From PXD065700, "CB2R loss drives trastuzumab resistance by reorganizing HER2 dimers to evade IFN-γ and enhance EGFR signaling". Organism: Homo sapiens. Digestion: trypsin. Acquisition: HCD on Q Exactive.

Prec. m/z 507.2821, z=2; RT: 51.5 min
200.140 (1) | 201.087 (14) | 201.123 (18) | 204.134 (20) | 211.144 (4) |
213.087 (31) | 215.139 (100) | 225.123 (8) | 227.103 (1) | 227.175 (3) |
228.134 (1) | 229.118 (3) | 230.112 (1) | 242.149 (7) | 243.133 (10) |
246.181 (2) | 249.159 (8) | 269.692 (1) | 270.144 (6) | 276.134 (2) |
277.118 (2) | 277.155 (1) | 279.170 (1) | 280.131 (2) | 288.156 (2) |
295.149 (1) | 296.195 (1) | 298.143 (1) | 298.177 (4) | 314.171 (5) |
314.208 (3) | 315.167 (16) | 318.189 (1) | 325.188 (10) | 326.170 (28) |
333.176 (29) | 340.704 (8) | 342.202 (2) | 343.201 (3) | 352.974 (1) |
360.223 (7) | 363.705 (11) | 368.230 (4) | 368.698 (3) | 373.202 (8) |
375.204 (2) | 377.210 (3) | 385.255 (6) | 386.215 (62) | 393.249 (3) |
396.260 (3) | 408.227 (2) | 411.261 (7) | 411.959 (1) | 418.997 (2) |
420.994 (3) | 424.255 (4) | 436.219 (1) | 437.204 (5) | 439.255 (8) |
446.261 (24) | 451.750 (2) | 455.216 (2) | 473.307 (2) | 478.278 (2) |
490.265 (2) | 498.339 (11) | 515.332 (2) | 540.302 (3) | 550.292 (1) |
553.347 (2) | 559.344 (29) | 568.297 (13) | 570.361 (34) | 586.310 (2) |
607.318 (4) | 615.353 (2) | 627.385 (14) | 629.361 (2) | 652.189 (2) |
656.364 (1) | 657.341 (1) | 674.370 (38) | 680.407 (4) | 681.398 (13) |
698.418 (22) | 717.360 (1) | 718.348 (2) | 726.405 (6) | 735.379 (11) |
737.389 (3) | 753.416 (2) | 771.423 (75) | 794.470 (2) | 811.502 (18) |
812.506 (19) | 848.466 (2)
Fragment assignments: y_1 +K[+57.0215] = 204.134, y_2 +E = 333.176, y_3 +L = 446.261, y_4 +L = 559.344, y_5 +D = 674.370, y_6 +P = 771.423, y_6(2+) = 386.215, b_2 +EI = 243.133, b_4 +PD = 455.216, b_5 +L = 568.297, y_2-18 = 315.167, y_5-18 = 656.364, y_5-17 = 657.341, y_6-18 = 753.416, y_6-18(2+) = 377.210, b_2-18 = 225.123, b_4-18 = 437.204, b_5-18 = 550.292, a_2 = 215.139, a_5 = 540.302, int. DL-28 = 201.123, int. IP = 211.144, int. PD = 213.087, int. LL = 227.175, int. DL = 229.118, int. IPD = 326.170, int. DLL = 342.202, int. IPDL = 439.255
Call: EIPDLLEK[+57.0215]
Reliability: 50%
Could also be: EIPDLLE[+57.0215]K, probability 25%
The doubt is over which residue is modified.